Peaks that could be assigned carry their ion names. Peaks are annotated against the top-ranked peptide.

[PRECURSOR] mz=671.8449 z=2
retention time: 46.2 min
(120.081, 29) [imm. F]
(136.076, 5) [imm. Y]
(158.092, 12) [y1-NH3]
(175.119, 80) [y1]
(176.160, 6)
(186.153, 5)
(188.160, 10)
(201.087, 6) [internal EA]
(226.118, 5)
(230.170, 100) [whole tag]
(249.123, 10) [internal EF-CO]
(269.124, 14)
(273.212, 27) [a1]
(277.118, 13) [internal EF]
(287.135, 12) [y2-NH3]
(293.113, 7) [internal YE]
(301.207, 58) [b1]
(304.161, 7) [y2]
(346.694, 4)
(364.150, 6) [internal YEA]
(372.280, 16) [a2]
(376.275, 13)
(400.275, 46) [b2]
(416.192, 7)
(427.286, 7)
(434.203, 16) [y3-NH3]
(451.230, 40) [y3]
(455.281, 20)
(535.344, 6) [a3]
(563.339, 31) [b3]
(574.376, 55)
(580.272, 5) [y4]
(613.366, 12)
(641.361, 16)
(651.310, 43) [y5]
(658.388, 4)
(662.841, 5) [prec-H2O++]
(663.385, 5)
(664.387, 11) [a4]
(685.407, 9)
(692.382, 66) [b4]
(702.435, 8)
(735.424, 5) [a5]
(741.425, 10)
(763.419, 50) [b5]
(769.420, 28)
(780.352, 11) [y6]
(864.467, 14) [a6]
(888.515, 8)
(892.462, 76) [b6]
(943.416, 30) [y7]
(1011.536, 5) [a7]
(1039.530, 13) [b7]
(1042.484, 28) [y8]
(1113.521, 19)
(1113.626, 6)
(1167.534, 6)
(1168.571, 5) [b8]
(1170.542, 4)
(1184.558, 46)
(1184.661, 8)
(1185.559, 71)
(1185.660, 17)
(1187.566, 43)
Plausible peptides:
1. [+229.1629]-AVYEAEFER	confident, 99%
Monoisotopic mass: 1341.6768 Da | Error: -1.1 ppm | Share of listed intensity explained: 66% | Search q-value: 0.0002 | From protein: Annexin B10 (AnxB10, P22465) | Organism: Drosophila melanogaster | Observed mass: 1341.675 Da | Order not fixed by the main ion series: none

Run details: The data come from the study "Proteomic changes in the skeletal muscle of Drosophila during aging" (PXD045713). Species of origin: Drosophila melanogaster. Conditions of this sample: run type: fraction series; strain: w1118; material: thorax (skeletal muscle), male; mixed conditions: age 1 week and 8 weeks; fraction: 2. Peptides were produced with trypsin as the protease. Fragmentation: HCD; instrument: Orbitrap Fusion.